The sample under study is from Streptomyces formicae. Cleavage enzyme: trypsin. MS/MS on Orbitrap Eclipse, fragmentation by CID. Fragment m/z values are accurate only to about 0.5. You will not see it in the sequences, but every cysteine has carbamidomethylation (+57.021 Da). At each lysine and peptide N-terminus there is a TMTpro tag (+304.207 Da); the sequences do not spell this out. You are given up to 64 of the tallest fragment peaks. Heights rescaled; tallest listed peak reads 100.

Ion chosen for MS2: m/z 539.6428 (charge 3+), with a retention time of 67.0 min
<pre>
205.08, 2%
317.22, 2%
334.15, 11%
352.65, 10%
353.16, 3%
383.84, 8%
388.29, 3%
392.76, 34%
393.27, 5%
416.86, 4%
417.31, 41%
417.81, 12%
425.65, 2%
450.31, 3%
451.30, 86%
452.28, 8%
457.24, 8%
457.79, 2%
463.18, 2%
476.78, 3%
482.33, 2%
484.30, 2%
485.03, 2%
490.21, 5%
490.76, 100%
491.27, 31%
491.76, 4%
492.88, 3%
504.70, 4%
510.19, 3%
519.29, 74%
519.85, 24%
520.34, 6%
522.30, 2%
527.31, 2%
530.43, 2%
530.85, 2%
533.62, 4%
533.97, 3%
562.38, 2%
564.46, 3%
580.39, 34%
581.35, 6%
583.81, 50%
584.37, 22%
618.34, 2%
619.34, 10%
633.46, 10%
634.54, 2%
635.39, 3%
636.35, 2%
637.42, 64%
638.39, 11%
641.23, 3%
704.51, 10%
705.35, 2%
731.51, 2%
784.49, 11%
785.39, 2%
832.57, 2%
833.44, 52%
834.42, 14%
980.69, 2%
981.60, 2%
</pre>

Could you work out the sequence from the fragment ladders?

Given a precursor m/z of 539.6428 and a charge of 3+, the neutral mass equals 1615.907 Da.

The y-ion series, read from the C-terminus, with a start of 19.018 (water plus a proton):
y1 451.30: +432.28 = K(+304.21)
y2 580.39: +129.09 = E
y3 637.42: +57.03 = G
y4 784.49: +147.07 = F
The last y ion falls 832.42 short of MH+, which corresponds to residues left unassigned

b series, read from the N-terminus, starting from a proton (1.007):
b 520.34: +519.33 = maybe N + T, or Q + S, after taking off the terminal +304.21; order not shown
b 633.46: +113.12 = L/I
b 704.51: +71.05 = A
b 833.44: +128.93 = E

Combined: {519.33}LAEFGEK. These steps give only the mass of each gap. Read L as L or I.

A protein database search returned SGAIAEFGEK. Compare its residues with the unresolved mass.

The gap of 519.33 is (+304.21)-SGA, calculated 519.298.
The whole peptide comes to 1615.907 Da, against 1615.907 measured.

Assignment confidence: 99%
Assignments: b5(2+) at 352.65; y4(2+) at 392.76; b6(2+) at 417.31; y1 at 451.30; y1 13C at 452.28; y5(2+) at 457.24; b7(2+) at 490.76; b8(2+) at 519.29; b3 at 520.34; y2-18 at 562.38; y2 at 580.39; y2 13C at 581.35; b9(2+) at 583.81; y3-18 at 619.34; b4 at 633.46; b4 13C at 634.54; y3 at 637.42; y3 13C at 638.39; b5 at 704.51; b5 13C at 705.35; y4 at 784.49; y4 13C at 785.39; b6 at 833.44; b6 13C at 834.42